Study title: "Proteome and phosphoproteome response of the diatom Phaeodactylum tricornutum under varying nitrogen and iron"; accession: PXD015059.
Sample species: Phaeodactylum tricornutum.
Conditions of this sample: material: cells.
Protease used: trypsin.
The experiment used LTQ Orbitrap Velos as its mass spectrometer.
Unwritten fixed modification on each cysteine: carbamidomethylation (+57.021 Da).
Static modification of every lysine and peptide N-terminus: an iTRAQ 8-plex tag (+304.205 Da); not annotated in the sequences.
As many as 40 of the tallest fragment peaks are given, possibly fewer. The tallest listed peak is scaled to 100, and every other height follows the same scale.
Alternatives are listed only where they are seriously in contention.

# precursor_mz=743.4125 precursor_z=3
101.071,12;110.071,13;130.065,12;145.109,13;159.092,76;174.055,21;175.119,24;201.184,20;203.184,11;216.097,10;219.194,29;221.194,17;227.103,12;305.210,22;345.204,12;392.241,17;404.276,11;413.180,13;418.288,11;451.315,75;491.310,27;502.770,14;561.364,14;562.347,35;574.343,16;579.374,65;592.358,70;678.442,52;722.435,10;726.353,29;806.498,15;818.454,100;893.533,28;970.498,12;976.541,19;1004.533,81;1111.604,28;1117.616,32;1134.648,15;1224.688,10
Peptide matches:
1. SVTPEWIW(diox)SQVQK (confidence 0.90)
PTMs: dioxidation on W8; Molecular formula: C88[13C]14H158N24[15N]2O29; Theoretical neutral mass: 2227.2098 Da; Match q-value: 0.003; From protein: Citrate synthase (PHATRDRAFT_30145, B7G9P5); Residues: 459-471; Measured neutral mass: 2227.216 Da
Ion assignments:
451.315 → y1 +K
579.374 → y2 +Q
678.442 → y3 +V
806.498 → y4 +Q
893.533 → y5 +S
1111.604 → y6 +W(diox)
1224.688 → y7 +I
392.241 → b1 +S
491.310 → b2 +V
592.358 → b3 +T
818.454 → b5 +PE
1004.533 → b6 +W
1117.616 → b7 +I
561.364 → y2-H2O
562.347 → y2-NH3
574.343 → b3-H2O
976.541 → a6
216.097 → internal SQ
227.103 → internal PE
413.180 → internal PEW
101.071 → immonium Q
159.092 → immonium W
305.210 → intact tag